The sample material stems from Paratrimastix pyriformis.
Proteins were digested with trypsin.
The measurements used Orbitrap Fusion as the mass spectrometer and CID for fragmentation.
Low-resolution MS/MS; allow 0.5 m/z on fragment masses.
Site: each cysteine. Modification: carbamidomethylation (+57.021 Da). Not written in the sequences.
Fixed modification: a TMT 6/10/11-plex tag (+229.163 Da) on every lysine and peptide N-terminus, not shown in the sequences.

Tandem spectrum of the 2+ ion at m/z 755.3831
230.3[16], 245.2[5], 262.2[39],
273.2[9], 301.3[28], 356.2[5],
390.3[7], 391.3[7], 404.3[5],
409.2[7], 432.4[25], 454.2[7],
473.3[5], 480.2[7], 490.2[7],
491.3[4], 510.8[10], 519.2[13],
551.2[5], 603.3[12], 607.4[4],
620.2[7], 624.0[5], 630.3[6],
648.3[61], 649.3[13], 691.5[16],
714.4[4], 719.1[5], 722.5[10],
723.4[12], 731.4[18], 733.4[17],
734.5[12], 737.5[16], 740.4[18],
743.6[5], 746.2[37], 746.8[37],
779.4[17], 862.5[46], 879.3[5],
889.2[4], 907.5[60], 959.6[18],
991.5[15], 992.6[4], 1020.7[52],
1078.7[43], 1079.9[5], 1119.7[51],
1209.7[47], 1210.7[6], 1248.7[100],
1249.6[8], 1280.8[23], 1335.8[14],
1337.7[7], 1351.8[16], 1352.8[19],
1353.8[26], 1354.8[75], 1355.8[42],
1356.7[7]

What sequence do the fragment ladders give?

The precursor ion (m/z 755.3831, charge 2+) has a neutral mass of 1508.752 Da.

With water plus a proton (19.018) as the starting point, the y ladder from the C-terminus reads:
y2 262.2: +243.2 = a gap that may be D + Q, or E + N, or G + W, or R + S (this step gives no order)
y4 490.2: +228.0 = a gap that may be D + L/I, or E + V, or M + P, or N + N (this step gives no order)
y5 603.3: +113.1 = L/I
y6 731.4: +128.1 = Q
y7 862.5: +131.1 = M
y8 991.5: +129.0 = E
y9 1078.7: +87.2 = S
y10 1209.7: +131.0 = M
Taking the last y ion from MH+ leaves 300.1 = A with the terminal +229.16

b series (read from the N-terminus; start 1.007, a proton):
b1 301.3: +300.3 = A with the terminal +229.16
b2 432.4: +131.1 = M
b3 519.2: +86.8 = S
b4 648.3: +129.1 = E
b5 779.4: +131.1 = M
b6 907.5: +128.1 = Q
b7 1020.7: +113.2 = L/I
b8 1119.7: +99.0 = V
b9 1248.7: +129.0 = E
b10 1335.8: +87.1 = S
How far from the last b ion to MH+ minus water? 155.9 = R

It matches AMSEMQLVESR, which is 1508.753 Da by calculation. The steps do not tell L from I, so the letters chosen there are not shown by the ladders.

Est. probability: 99%
Peak annotations: 245.2: y2-NH3; 262.2: y2; 273.2: a1; 301.3: b1; 404.3: a2; 432.4: b2; 473.3: y4-NH3; 490.2: y4; 519.2: b3; 603.3: y5; 630.3: b4-H2O; 648.3: b4; 649.3: b4 M+1; 714.4: y6-NH3; 731.4: y6; 746.2: precursor-H2O^2; 779.4: b5; 862.5: y7; 907.5: b6; 991.5: y8; 1020.7: b7; 1078.7: y9; 1119.7: b8; 1209.7: y10; 1210.7: y10 M+1; 1248.7: b9; 1249.6: b9 M+1; 1335.8: b10